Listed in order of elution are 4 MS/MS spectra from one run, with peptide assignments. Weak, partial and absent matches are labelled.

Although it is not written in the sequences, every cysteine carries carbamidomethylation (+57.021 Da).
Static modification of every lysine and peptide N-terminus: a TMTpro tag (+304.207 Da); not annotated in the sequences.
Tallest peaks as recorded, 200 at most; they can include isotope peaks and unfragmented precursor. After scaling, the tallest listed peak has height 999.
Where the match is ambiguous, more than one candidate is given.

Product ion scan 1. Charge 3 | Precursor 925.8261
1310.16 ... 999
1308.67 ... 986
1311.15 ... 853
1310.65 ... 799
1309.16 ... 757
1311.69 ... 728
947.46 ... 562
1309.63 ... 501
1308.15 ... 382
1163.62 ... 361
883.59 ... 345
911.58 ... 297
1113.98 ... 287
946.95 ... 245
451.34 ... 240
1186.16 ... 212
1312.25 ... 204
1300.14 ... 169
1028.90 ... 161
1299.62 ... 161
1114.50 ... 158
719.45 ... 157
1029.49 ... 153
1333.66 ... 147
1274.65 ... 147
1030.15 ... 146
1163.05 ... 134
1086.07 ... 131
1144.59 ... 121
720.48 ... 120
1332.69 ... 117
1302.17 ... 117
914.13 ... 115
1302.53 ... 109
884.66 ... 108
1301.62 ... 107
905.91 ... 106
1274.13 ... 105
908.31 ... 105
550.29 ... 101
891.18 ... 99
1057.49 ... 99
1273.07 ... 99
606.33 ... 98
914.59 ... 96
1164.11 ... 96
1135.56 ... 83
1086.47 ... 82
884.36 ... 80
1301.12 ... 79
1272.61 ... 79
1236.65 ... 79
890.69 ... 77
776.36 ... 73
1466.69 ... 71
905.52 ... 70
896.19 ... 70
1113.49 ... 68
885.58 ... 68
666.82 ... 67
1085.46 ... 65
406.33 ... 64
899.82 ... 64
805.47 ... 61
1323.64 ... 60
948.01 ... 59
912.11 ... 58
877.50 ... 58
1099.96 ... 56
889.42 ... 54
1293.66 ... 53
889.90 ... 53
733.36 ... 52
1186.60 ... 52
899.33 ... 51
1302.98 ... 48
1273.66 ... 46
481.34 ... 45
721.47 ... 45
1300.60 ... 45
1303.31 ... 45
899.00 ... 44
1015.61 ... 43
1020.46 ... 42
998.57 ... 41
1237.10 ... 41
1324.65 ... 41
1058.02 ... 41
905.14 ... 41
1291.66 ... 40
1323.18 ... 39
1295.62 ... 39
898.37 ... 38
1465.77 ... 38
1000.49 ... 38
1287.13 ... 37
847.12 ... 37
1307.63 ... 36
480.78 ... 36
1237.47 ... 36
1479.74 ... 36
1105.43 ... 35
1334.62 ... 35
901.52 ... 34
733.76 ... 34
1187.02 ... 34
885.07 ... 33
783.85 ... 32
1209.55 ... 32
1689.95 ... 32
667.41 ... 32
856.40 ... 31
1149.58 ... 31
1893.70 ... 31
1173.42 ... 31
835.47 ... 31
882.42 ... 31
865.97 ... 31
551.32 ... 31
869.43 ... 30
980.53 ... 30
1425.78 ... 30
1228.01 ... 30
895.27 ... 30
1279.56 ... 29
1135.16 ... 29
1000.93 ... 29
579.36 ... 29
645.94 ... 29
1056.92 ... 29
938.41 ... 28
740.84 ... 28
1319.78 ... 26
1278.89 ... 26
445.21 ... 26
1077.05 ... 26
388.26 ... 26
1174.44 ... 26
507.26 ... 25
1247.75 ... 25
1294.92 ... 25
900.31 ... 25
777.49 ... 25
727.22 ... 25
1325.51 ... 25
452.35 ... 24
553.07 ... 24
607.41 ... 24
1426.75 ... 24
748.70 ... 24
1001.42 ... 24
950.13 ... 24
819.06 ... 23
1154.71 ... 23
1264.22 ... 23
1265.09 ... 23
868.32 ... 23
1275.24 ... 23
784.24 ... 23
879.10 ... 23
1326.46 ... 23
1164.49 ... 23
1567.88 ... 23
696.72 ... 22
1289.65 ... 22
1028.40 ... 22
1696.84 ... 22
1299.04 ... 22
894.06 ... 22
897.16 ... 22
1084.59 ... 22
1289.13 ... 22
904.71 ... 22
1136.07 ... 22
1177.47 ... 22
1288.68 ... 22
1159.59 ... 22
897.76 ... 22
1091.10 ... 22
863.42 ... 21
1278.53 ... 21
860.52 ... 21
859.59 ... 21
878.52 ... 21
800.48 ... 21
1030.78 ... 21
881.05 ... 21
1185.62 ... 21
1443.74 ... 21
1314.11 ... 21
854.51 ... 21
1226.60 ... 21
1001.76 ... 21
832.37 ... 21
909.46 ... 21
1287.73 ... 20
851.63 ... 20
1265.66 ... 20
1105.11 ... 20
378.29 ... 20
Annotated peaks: nothing assigned
Candidate: no confident match

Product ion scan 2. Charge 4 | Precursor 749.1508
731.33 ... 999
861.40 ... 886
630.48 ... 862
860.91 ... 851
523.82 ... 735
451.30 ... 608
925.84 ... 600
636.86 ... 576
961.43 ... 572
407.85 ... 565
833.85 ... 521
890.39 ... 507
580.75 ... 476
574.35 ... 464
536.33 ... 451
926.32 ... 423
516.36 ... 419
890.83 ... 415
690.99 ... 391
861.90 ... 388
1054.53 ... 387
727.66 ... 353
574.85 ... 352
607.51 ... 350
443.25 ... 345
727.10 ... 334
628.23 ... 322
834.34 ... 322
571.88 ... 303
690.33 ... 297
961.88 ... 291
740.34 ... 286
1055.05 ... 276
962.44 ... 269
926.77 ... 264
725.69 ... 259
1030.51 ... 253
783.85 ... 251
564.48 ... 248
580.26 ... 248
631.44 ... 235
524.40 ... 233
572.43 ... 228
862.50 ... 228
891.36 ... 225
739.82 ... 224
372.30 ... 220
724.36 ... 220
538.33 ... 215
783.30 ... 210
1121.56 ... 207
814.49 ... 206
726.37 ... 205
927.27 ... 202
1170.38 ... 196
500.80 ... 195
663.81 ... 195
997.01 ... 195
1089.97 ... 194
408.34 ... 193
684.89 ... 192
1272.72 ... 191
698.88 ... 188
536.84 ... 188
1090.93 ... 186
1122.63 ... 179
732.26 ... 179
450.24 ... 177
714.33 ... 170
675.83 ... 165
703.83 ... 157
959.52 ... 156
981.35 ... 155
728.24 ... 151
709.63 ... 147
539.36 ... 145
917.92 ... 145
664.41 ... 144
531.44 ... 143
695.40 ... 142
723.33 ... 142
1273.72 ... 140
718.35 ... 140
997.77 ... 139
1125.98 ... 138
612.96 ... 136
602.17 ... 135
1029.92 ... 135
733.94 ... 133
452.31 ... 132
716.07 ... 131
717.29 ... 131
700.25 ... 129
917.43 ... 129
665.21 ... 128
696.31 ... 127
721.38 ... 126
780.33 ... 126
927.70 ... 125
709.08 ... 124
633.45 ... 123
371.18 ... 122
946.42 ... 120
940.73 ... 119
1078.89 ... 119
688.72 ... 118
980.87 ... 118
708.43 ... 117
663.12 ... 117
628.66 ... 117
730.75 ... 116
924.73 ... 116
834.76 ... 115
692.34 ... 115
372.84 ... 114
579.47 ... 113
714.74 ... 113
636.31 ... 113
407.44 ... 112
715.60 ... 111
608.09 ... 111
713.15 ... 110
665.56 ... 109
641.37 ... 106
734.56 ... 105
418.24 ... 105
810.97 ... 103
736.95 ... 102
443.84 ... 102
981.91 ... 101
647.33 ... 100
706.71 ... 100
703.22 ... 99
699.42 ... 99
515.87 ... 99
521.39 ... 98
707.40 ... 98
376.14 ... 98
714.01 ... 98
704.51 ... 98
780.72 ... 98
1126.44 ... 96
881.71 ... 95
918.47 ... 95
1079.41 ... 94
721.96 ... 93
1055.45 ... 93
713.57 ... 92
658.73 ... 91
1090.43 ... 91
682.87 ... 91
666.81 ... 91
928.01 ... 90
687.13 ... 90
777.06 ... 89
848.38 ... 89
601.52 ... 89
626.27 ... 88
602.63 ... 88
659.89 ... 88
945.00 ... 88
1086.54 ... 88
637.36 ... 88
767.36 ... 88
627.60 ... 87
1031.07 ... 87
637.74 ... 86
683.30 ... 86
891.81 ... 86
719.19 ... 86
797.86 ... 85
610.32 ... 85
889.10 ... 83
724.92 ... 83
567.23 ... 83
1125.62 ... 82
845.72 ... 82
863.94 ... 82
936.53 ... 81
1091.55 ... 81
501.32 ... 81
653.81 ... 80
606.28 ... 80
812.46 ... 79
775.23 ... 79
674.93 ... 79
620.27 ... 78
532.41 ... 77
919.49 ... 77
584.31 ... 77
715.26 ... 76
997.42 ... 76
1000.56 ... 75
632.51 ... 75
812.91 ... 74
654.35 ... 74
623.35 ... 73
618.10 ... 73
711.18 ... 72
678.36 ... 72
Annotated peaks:
1086.54  y10
833.85  y15^2
890.39  y16^2 +L
925.84  y17^2 +A
961.43  y18^2 +A
1054.53  y20^2 +DA
727.10  y21^3 +A
418.24  b1 +L
531.44  b2 +L
630.48  b3 +V
814.49  b5 +LA
1000.56  b7 +AD
631.44  b3 M+1
Candidate: LLVLAADAAALTDAHRPEDQGEQGAR picked at isotope +1 - 0.99
PTMs: only the fixed ones | Molecular formula: C121[13C]7H211N37[15N]2O43 | Intensity explained: 12% | Order taken from the database: L4-A5, T12-R16, P17-R26

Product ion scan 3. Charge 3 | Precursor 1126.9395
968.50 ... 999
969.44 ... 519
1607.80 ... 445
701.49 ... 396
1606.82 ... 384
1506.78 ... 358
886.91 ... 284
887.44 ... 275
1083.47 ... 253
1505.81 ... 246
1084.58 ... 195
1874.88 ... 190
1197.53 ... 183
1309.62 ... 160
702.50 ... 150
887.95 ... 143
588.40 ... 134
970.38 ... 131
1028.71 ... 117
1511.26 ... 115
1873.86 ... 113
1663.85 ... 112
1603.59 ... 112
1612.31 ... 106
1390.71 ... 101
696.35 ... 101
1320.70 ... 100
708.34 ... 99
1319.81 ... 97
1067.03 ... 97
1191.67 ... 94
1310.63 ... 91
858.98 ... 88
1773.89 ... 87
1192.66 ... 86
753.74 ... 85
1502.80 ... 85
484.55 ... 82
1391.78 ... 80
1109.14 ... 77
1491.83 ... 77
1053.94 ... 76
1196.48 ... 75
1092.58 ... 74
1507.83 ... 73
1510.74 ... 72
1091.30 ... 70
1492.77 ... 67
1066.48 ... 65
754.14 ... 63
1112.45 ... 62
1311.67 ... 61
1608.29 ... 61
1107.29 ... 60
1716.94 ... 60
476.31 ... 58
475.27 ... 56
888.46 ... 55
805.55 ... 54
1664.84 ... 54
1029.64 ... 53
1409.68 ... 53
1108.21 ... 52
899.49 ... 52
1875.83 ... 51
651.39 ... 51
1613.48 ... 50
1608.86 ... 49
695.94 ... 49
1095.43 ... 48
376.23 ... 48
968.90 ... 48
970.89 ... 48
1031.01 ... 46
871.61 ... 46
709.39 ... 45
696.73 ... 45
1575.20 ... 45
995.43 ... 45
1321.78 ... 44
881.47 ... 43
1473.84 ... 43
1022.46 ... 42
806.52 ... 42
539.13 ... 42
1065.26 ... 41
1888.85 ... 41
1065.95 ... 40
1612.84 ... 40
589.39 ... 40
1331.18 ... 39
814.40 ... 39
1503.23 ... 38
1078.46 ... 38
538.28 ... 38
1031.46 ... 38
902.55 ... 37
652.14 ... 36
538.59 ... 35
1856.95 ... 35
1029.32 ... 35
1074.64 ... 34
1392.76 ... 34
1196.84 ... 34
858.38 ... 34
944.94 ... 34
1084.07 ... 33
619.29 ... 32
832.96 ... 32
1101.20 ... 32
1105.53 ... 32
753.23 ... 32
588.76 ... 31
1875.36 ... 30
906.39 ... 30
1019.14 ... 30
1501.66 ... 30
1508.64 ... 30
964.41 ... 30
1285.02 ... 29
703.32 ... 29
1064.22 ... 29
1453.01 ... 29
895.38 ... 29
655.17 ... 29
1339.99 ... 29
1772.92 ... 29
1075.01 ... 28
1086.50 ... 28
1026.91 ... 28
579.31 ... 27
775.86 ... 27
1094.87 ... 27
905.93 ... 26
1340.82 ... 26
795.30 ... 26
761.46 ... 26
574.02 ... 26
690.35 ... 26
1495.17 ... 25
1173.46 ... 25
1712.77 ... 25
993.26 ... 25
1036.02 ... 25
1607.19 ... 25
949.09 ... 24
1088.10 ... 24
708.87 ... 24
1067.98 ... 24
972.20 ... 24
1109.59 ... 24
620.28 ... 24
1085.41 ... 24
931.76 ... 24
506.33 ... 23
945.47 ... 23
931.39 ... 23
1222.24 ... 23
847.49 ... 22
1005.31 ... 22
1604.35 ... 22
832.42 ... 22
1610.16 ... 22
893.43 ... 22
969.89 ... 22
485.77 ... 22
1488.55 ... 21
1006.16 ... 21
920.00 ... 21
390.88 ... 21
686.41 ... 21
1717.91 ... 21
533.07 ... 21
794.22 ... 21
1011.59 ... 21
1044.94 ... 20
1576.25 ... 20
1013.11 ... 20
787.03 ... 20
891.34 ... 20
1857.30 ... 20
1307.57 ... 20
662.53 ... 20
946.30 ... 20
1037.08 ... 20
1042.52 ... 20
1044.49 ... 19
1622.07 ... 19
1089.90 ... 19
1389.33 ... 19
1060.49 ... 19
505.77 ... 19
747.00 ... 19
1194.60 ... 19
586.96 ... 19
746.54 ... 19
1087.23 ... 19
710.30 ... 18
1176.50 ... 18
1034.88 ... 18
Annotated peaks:
651.39  y6
708.34  y7 +G
968.50  y9 +PY
1083.47  y10 +D
1196.48  y11 +L
1309.62  y12 +L
1505.81  y14 +PV
753.74  y14^2
1772.92  y17 +GPL
886.91  y17^2
376.23  b1 +A
475.27  b2 +V
588.40  b3 +L
701.49  b4 +L
899.49  b6 +PT
1028.71  b7 +E
1191.67  b8 +Y
1319.81  b9 +Q
1491.83  b11 +AT
1606.82  b12 +D
1663.85  b13 +G
1873.86  b15 +PL
1473.84  b11-18
1390.71  b10 or y13-18
702.50  b4 M+1
1192.66  b8 M+1
1310.63  y12 M+1
1320.70  b9 M+1
1492.77  b11 M+1
1664.84  b13 M+1
Candidate: AVLLPTEYQATDGPLPVLLDPYGGPHGQR - 0.99
PTMs: only the fixed ones | Molecular formula: C148[13C]7H241N37[15N]2O45 | Intensity explained: 36% | Order taken from the database: P5-T6, A10-T11, P14-L15, P16-V17, P21-Y22, G24-R29

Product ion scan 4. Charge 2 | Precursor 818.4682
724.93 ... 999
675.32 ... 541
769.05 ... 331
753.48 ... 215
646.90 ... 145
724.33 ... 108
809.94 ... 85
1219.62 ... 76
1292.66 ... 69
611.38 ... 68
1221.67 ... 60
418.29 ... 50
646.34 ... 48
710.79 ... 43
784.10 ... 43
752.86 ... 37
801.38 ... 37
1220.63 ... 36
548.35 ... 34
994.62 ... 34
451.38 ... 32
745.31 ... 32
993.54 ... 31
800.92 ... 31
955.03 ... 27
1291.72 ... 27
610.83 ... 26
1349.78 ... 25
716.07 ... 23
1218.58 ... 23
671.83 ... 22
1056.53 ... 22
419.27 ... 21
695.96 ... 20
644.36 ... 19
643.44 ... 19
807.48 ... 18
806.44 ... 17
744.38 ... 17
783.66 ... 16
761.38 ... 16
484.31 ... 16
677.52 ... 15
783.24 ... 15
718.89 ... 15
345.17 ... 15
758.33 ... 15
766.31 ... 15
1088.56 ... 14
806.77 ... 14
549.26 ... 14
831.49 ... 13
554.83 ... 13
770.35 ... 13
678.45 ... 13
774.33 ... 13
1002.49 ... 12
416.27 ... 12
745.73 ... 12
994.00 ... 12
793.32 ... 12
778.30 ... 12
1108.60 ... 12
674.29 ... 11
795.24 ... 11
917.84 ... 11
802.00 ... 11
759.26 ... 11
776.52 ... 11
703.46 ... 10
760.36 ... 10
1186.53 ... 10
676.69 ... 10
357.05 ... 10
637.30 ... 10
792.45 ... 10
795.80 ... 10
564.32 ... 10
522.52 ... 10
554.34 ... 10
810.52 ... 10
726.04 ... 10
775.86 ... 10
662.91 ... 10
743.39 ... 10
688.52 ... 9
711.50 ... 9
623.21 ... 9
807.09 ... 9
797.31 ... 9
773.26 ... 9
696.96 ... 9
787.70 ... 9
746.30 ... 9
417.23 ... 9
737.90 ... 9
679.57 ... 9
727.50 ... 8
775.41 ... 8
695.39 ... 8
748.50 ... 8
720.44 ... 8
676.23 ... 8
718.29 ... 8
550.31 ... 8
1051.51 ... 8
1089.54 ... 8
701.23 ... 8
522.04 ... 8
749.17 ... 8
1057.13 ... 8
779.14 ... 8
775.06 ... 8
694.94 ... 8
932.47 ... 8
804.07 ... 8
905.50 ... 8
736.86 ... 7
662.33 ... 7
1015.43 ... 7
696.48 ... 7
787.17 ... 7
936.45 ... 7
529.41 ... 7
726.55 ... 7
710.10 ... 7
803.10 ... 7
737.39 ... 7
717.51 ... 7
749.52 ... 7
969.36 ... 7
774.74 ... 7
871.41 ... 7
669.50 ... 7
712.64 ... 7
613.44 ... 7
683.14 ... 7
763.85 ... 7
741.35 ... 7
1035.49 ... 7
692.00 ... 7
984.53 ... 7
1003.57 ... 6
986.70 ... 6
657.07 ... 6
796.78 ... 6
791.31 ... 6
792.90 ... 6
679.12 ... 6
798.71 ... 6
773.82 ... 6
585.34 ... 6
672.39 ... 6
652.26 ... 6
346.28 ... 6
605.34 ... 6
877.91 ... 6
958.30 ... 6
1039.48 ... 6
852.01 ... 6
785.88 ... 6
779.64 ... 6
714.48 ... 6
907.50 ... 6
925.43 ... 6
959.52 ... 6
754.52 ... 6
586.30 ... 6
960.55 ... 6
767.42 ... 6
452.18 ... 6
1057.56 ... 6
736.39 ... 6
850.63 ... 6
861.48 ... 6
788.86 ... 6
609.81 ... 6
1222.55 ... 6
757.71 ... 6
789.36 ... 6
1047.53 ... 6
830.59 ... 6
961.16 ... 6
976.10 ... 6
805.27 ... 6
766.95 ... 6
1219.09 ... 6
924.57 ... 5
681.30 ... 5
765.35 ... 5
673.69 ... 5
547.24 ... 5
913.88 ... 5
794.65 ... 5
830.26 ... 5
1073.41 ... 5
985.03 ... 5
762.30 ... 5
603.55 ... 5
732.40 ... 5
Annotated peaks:
1218.58  y13
418.29  b1 +L
993.54  b6
1291.72  b10
Candidate: LPSDLYGGLAGVGL - 0.70

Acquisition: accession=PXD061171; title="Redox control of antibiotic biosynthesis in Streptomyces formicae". Origin (species): Streptomyces formicae. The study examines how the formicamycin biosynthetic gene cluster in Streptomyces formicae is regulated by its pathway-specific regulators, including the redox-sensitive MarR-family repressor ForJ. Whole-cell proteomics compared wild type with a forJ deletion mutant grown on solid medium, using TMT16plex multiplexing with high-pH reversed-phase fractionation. Sample conditions: material: whole-cell biomass; medium: SFM agar; time: 5 days growth. The digest was prepared with trypsin. MS2 spectra: CID, acquired on Orbitrap Eclipse. Low-resolution MS/MS; allow 0.5 m/z on fragment masses.